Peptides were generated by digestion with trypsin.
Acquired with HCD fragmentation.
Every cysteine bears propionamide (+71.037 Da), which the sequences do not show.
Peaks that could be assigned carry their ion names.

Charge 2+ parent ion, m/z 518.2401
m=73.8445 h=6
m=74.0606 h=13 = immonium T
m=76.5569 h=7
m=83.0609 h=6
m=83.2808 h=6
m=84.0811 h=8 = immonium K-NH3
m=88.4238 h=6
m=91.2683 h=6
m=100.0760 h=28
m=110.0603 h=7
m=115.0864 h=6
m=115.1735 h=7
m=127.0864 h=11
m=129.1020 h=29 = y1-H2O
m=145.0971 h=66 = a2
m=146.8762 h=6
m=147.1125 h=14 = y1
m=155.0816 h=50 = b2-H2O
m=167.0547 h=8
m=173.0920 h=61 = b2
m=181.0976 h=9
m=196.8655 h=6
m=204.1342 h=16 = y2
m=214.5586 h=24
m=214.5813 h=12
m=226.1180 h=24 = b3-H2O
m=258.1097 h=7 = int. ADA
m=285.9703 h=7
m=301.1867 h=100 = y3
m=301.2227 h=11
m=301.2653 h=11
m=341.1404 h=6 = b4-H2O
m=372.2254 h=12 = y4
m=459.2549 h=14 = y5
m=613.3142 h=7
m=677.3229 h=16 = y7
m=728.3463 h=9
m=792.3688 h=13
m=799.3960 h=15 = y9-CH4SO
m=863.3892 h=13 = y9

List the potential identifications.
ATADAM[Oxidation]SAPGK - secure

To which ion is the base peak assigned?
Ion: y3. m/z: 301.1867. Corresponds to the last 3 residues (PGK), charge 1+.

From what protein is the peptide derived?
fructose-bisphosphate aldolase (PCOR1465_LOCUS1303, A0A7S1MZR6, Phaeocystis cordata), residues 16 to 26.

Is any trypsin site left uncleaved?
Zero.

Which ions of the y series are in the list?
y1, y2, y3, y4, y5, y7 and y9.